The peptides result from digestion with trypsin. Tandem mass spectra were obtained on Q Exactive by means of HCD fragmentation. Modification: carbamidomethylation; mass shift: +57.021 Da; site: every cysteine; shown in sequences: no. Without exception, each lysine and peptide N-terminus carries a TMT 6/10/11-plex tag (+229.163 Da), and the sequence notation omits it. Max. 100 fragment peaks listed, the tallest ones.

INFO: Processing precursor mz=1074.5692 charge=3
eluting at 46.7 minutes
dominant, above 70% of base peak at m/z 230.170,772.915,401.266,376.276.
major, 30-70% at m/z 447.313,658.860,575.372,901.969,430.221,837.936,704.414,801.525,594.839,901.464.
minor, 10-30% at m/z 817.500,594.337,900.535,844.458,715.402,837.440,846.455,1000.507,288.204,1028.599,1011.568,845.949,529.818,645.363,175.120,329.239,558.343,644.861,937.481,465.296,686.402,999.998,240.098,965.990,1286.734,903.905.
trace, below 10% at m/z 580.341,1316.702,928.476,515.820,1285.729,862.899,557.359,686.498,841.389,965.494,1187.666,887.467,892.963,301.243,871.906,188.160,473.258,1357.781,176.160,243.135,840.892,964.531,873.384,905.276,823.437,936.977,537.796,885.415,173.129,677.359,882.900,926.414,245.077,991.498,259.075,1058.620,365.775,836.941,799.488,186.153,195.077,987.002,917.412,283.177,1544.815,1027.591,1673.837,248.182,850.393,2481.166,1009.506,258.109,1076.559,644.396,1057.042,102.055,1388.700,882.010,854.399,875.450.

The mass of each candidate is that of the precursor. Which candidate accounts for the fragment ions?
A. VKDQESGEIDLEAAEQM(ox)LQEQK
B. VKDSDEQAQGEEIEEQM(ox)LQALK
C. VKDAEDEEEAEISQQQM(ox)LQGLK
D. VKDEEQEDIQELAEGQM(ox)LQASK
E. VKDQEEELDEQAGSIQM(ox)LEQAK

Choice E, VKDQEEELDEQAGSIQM(ox)LEQAK. Count of matched b and y ions: 8 for A, 6 for B, 5 for C, 13 for D and 24 for E.

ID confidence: 99%
Interpreted peaks:
m/z 102.055: E immonium
m/z 230.170: intact tag
m/z 240.098: int(QE-H2O)
m/z 243.135: int(EL)
m/z 245.077: int(DE)
m/z 258.109: int(QE)
m/z 301.243: a1
m/z 329.239: b1
m/z 376.276: y1
m/z 401.266: b3^2
m/z 447.313: y2
m/z 465.296: b4^2
m/z 529.818: b5^2
m/z 537.796: y7-H2O^2
m/z 557.359: y3-H2O
m/z 558.343: y3-NH3
m/z 575.372: y3
m/z 594.337: b6^2
m/z 594.839: b6^2+i
m/z 658.860: b7^2
m/z 686.402: y4-H2O
m/z 686.498: b2
m/z 704.414: y4
m/z 715.402: b8^2
m/z 772.915: b9^2
m/z 799.488: y5-H2O
m/z 801.525: b3
m/z 817.500: y5
m/z 837.440: b10^2
m/z 837.936: b10^2+i
m/z 900.535: y6-CH4SO
m/z 901.464: b11^2
m/z 901.969: b11^2+i
m/z 928.476: b12-NH3^2
m/z 936.977: b12^2
m/z 964.531: y6
m/z 965.494: b13^2
m/z 965.990: b13^2+i
m/z 999.998: b14-H2O^2
m/z 1000.507: b14-NH3^2
m/z 1009.506: y16-NH3^2
m/z 1028.599: y7-CH4SO
m/z 1057.042: b15-NH3^2
m/z 1058.620: b5
m/z 1187.666: b6
m/z 1285.729: y10-CH4SO
m/z 1316.702: b7
m/z 1544.815: b9